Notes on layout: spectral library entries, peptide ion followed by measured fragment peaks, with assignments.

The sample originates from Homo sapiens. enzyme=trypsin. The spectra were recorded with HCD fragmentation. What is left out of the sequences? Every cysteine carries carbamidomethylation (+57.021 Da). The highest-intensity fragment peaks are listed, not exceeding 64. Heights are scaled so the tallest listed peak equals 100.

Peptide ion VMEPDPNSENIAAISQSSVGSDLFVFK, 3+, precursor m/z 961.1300
199.11 7 int(EP-CO)
201.12 19 int(IS)
203.12 28 a2+
216.10 34 int(SQ)
227.10 8 int(EP)
228.13 13 int(NI)
231.11 40 b2+
244.09 8 int(EN)
294.18 31 y2+
360.16 33 b3+
393.25 12 y3+
399.15 11
419.74 7
434.19 7
540.31 10 y4+
557.24 8
572.23 9 b5+
576.27 10
587.31 11
599.77 11
613.77 32
614.28 9
640.27 7
648.83 7 y12-NH3++
649.29 27
653.40 11 y5+
655.30 7 int(PNSENI)
685.30 9
727.36 8
768.42 9 y6+
797.37 11
801.45 8
838.46 12
850.95 10
851.46 10
855.45 10 y7+
867.39 8
872.48 10
912.48 100 y8+
929.50 7
934.99 12
935.49 25
938.43 10
985.57 8
1009.46 14
1011.55 31 y9+
1098.58 35 y10+
1113.45 29 b10+
1122.55 8
1149.56 8
1185.61 64 y11+
1211.59 10
1212.59 12
1226.52 22 b11+
1297.59 10
1298.64 13
1313.66 9 y12+
1351.62 8
1368.60 45 b13+
1400.71 40 y13+
1481.68 9 b14+
1591.39 9
1700.86 8
2244.32 7
Estimated confidence: 90%

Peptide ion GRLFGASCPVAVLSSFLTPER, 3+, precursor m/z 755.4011
101.07 8
102.06 10 immonium E
120.08 74 immonium F
129.10 23
133.04 14 immonium C(cam)
136.08 50
147.11 9
159.09 8
169.13 59 int(PV-CO)
171.11 8 int(VA)
173.13 19 int(LS-CO)
175.12 34 y1+
185.16 13 int(VL-CO)
197.13 15 int(PV)
201.12 15 int(LS)
213.16 9 int(VL)
215.14 9 int(LT)
243.13 7
268.17 15 int(PVA)
338.18 8
357.17 7
367.23 11 int(PVAV)
384.19 13 y3-NH3+
401.21 58 y3+
436.72 8
458.23 9
469.22 7
473.73 15 b9++
502.26 61 y4+
509.27 17
523.27 20 b10++
544.78 14
549.78 11 b11-H2O++
558.78 39 b11++
570.27 11
594.32 10
602.34 12 b6+
608.32 23 b12++
615.34 48 y5+
654.32 8
664.85 7
683.35 12
689.38 9 b7+
695.44 7
758.40 9
762.42 33 y6+
812.40 13
821.41 11
849.42 77
851.41 8
936.48 100 y8+
940.45 15
1014.49 7
1017.52 10 y19-NH3++
1045.52 11 b10+
1046.51 8
1049.56 55 y9+
1087.52 9
1088.55 15
1116.56 35 b11+
1148.63 26 y10+
1187.64 10 a12+
1215.62 21 b12+
1219.67 29 y11+
Estimated confidence: 99%

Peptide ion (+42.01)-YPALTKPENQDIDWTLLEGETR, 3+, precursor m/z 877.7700
120.08 18
129.10 22
136.08 15 immonium Y
147.11 15
159.09 12 immonium W
175.12 24 y1+
178.10 17
185.17 11
187.14 10 int(LT-CO)
199.11 11 int(PE-CO)
200.14 11
201.12 13 int(DI-CO)
213.16 15
215.14 17 int(LT)
227.10 12 int(PE)
229.12 11 int(DI)
276.17 27 y2+
288.20 14
303.15 17
315.13 10
374.18 20
376.19 10
462.23 42 y4+
487.27 22
570.31 17
584.22 15
588.32 17
591.27 50 y5+
604.32 10
630.30 19
641.81 14
650.32 51 b11++
663.36 21
668.85 15
675.36 10
692.87 13
704.36 59 y6+
706.86 15 b12++
716.41 45
729.37 21
762.92 15
764.37 43 b13++
777.40 13
812.35 13
817.44 60 y7+
857.43 10
872.10 11 precursor-NH3+++
899.43 11
911.42 11
918.49 64 y8+
990.53 19
1027.57 100
1104.57 51 y9+
1126.56 15
1156.66 10
1157.67 11
1219.60 66 y10+
1255.69 10
1299.63 10 b11+
1303.73 47
1332.68 18 y11+
1336.69 29
1447.71 16 y12+
1448.69 10
Estimated confidence: 99%

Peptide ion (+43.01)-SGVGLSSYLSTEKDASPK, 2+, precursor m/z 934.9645
129.10 33 y1-H2O+
136.08 6 immonium Y
142.29 6
147.11 6 y1+
169.00 5
170.06 22 b2-H2O+
190.94 5
206.99 5
216.13 8
226.16 8 y2-H2O+
234.22 9
242.98 6
244.17 50 y2+
258.14 12 int(EK)
259.14 41 a3+
275.03 5
287.13 50 b3+
299.21 6
301.15 22
320.12 5
327.13 19
331.20 11 y3+
344.16 100 b4+
384.23 9 y4-H2O+
402.24 13 y4+
457.24 32 b5+
483.13 10
526.26 6 b6-H2O+
544.28 6 b6+
586.33 7
598.15 13
631.83 7
645.36 23 y6+
701.32 6
706.33 7
713.19 27
719.32 12
774.40 10 y7+
791.90 9 y15++
804.41 6
841.94 7
875.44 8 y8+
876.44 21
962.48 43 y9+
989.50 6
1075.56 31 y10+
1083.52 11
1157.62 33
1239.63 9
1325.66 24 y12+
1412.69 30 y13+
1413.70 39 y13+ 13C
1582.80 13 y15+
1583.79 26
1836.73 7
Estimated confidence: 99%

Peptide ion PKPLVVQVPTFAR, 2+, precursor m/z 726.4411
110.07 2
120.08 2 immonium F
129.10 90
136.08 3
175.12 3 y1+
181.10 2 int(PT-H2O)
183.15 12 int(PL-CO)
199.11 2 int(PT)
211.14 30 int(PL)
226.15 63 b2+
244.17 8
254.15 2
272.12 3
310.21 25 int(PLV)
331.20 6
367.23 7
409.28 8 int(PLVV)
436.29 2 b4+
437.23 19
438.31 3 int(KPLV)
466.30 4
478.27 3
535.36 8 b5+
537.34 10 int(PLVVQ)
574.30 3 y5-NH3+
591.33 43 y5+
600.26 3
613.87 84 y11++
617.28 2
634.43 7 b6+
636.41 11 int(PLVVQV)
647.36 3
663.42 3
677.92 17 y12++
681.86 7
690.39 17 y6+
698.33 2
745.36 3
764.64 3
802.46 3
803.44 4
804.43 7
818.45 37 y7+
819.46 16
820.45 4
856.43 2
861.55 3 b8+
873.46 39
878.35 2
913.95 6
917.52 51 y8+
993.37 19
995.38 4
1016.59 26 y9+
1018.59 3
1083.83 2
1091.56 2
1129.65 8
1130.67 6
1173.45 6
1191.47 4
1226.73 100 y11+
1229.72 3
1304.55 3
Estimated confidence: 99%

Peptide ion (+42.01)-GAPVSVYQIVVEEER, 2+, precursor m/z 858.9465
120.08 15
129.10 8
129.96 5
132.78 6
136.07 4
136.08 53 immonium Y
139.46 5
159.09 9
162.70 5
175.12 11 y1+
183.15 13
190.62 7
249.22 6
254.11 77
273.64 7
280.17 52
293.11 42
298.18 13
304.16 32 y2+
319.20 8
339.21 36 a4+
362.13 11
367.20 69 b4+
404.15 16
422.64 9
433.21 34 y3+
434.23 11
436.22 100 b5-H2O+
533.19 14
535.29 95 b6-H2O+
553.30 11 b6+
562.25 57 y4+
602.22 17
661.32 55 y5+
677.33 38
716.36 10 b7+
749.28 20
774.40 46
806.37 18
873.47 32 y7+
943.50 13
953.45 48
1001.53 14 y8+
1100.50 11
1164.59 90 y9+
Estimated confidence: 90%
Other contenders: (+42.01)-GAPVSVYQVIVEEER, 10%